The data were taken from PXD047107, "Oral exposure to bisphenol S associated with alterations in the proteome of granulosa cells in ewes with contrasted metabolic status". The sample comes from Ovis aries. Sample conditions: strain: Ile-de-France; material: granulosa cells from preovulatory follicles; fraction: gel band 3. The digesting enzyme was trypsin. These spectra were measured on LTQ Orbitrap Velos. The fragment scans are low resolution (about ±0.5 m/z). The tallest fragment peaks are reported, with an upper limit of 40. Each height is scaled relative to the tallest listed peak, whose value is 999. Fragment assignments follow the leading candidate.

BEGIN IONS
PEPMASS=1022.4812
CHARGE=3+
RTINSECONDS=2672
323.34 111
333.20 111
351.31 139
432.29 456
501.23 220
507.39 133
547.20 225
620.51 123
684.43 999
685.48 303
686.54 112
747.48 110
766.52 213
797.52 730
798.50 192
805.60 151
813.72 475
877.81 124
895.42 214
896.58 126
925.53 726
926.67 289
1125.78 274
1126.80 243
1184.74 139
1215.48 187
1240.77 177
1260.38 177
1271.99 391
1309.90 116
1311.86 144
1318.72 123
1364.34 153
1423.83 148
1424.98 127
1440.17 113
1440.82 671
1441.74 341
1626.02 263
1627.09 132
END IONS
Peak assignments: 333.20 (y3 +TGR), 432.29 (y4 +V), 547.20 (y5 +D), 684.43 (y6 +H), 797.52 (y7 +I), 925.53 (y8 +K), 1125.78 (y10 +TV), 1240.77 (y11 +D), 1626.02 (y14 +PC(+57.02)Q), 813.72 (y14++), 1215.48 (y20++), 1271.99 (y21++ +L), 1364.34 (y23++ +GQ), 766.52 (b7), 895.42 (b8 +E), 1311.86 (b11 +QC(+57.02)Q), 1440.82 (b12 +E), 1260.38 (b21++), 507.39 (b5-NH3), 620.51 (b6-NH3), 1423.83 (b12-NH3), 685.48 (y6 M+1), 798.50 (y7 M+1), 896.58 (b8 M+1), 926.67 (y8 M+1), 1126.80 (y10 M+1), 1424.98 (b12-NH3 M+1), 1441.74 (b12 M+1), 1627.09 (y14 M+1)
Interpretation: (-17.03)-QKVGQLEEQC(+57.02)QEPC(+57.02)QDTVKIHDVTGR
Match confidence: confident, 99%
Alternative assignments: none found
Modifications: cyclisation to pyroglutamate on the N-terminus, carbamidomethylation on C10 and carbamidomethylation on C14 | Molecular formula: C126H205N39O46S2 | Error: -4.1 ppm | Matched intensity: 86% | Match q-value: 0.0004 | Order taken from the database: Q1-V3, G4-Q5, Q9-Q11, P13-Q15, T17-V18, T24-R26